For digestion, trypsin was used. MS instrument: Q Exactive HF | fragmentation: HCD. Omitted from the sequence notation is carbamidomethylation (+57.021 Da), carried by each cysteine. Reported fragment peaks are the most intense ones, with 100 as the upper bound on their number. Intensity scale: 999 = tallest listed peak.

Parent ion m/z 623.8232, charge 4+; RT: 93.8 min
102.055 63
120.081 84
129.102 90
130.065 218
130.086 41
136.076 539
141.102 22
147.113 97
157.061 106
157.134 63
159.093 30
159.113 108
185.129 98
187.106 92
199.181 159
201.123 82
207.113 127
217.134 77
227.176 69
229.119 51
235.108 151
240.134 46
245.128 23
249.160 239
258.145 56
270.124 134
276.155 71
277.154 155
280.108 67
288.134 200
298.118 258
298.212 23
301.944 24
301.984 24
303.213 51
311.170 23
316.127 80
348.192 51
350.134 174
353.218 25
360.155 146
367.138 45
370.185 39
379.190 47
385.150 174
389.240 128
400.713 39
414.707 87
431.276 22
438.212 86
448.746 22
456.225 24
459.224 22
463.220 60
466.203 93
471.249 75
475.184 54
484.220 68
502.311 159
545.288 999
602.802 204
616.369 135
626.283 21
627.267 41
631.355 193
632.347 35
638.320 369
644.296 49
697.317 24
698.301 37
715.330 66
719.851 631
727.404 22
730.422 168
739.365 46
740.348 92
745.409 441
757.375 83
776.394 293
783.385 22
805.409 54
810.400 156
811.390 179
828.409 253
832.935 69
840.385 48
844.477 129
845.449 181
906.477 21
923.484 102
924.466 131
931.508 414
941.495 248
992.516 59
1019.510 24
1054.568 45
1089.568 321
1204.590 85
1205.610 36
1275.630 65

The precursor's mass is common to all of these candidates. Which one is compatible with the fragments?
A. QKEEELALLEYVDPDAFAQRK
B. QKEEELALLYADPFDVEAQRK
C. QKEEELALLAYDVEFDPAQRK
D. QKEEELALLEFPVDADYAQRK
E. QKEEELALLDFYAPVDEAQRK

B, which is QKEEELALLYADPFDVEAQRK. Number of matched b and y ions: 16 for A, 25 for B, 19 for C, 15 for D and 17 for E.

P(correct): 99%
Interpreted peaks:
immonium E	102.055
b2-H2O++	120.081
y1-H2O	129.102
y1-NH3	130.086
immonium Y	136.076
y1	147.113
int(LA-CO)	157.134
int(LA)	185.129
int(LL-CO)	199.181
int(VE-CO)	201.123
int(YA-CO)	207.113
int(PF-CO)	217.134
int(LL)	227.176
int(VE)	229.119
int(YA)	235.108
b2-NH3	240.134
int(PF)	245.128
int(LY-CO)	249.160
int(KE)	258.145
int(LY)	277.154
int(LAL)	298.212
y2	303.213
int(LYA)	348.192
int(YAD)	350.134
int(DPF)	360.155
b6-H2O++	370.185
b6++	379.190
b7++	414.707
y3	431.276
int(PFDV)	459.224
int(LYAD)	463.220
b8++	471.249
int(DPFD)	475.184
y4	502.311
y9++	545.288
y10++	602.802
b5-H2O	626.283
b5-NH3	627.267
y5	631.355
y11++	638.320
b5	644.296
y12++	719.851
y6	730.422
b6-H2O	739.365
b6-NH3	740.348
b6	757.375
y13++	776.394
b7-H2O	810.400
b7-NH3	811.390
b7	828.409
y14++	832.935
y7	845.449
b8-H2O	923.484
b8-NH3	924.466
b8	941.495
y8	992.516
b9	1054.568
y9	1089.568
y10	1204.590
y11	1275.630
Another precursor seems to contribute: EWSVENILEK, 2+, precursor 623.82. Ions: y2 276.155, b2 316.127, y3 389.240, y5 616.369, y6 745.409, y7 844.477, y8 931.508